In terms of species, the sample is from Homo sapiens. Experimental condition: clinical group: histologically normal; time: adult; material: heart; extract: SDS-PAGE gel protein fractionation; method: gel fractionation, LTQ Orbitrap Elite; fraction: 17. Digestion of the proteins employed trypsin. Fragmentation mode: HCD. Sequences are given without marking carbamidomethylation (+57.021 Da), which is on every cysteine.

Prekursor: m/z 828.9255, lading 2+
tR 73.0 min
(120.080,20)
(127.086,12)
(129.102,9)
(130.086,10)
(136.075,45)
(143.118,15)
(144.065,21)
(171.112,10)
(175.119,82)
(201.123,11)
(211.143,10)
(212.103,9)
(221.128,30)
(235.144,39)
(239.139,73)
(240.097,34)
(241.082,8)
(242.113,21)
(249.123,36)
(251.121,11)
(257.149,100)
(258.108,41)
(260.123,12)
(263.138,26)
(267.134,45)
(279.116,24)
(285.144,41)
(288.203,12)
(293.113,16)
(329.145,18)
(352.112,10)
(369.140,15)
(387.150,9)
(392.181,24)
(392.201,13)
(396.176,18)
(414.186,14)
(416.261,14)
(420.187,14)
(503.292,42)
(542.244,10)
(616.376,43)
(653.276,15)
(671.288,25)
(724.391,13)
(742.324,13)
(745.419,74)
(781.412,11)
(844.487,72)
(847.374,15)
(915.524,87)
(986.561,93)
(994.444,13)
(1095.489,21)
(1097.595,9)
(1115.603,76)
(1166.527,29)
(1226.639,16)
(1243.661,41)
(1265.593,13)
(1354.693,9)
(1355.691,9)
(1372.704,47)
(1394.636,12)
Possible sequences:
  [Acetyl]-EIEQEAAVELSQLR (99%)
Modified residues: acetylation on the N-terminus | Mass error: -0.1 ppm | Bond coverage: 12 of 13 | Measured neutral mass: 1655.836 Da | Residues the ladder does not order: E1-I2
Peak labels: 175.12 y1 | 288.20 y2 | 416.26 y3 | 503.29 y4 | 616.38 y5 | 745.42 y6 | 844.49 y7 | 915.52 y8 | 986.56 y9 | 1115.60 y10 | 1243.66 y11 | 1372.70 y12 | 285.14 b2 | 414.19 b3 | 542.24 b4 | 671.29 b5 | 742.32 b6 | 1097.60 y10-H2O | 1226.64 y11-NH3 | 1354.69 y12-H2O | 267.13 b2-H2O | 396.18 b3-H2O | 653.28 b5-H2O | 144.07 a1 | 257.15 a2 | 143.12 AV-CO internal | 171.11 AV internal | 201.12 LS internal | 240.10 EQ-H2O internal | 258.11 EQ internal | 329.15 QEA internal | 369.14 EQE-H2O internal | 387.15 EQE internal | 1355.69 y12-H2O isotope